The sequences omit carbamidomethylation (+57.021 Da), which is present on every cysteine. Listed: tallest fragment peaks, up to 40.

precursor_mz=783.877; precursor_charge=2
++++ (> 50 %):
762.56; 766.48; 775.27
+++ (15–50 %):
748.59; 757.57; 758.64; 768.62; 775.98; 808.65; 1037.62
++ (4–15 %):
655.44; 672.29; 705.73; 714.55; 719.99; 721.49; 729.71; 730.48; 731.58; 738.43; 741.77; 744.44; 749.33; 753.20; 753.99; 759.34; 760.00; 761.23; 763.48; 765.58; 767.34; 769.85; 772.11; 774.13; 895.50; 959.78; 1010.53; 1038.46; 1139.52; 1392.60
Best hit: [+43.0058]-RLDEDLAGYCRR
Conf.: 35%
Close rivals: something unlisted [65%]
Measured neutral mass: 1565.739 Da
What each peak is: 655.44: b5-NH3, 672.29: b5, 775.27: p-H2O²⁺, 1010.53: y8, 1139.52: y9, 1392.60: b11

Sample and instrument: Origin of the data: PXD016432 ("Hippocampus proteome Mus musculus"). Species of origin: Mus musculus. The peptides result from digestion with trypsin. Fragmentation was carried out by CID, with Orbitrap Fusion ETD as the instrument. Expect fragment mass errors of up to 0.5 m/z.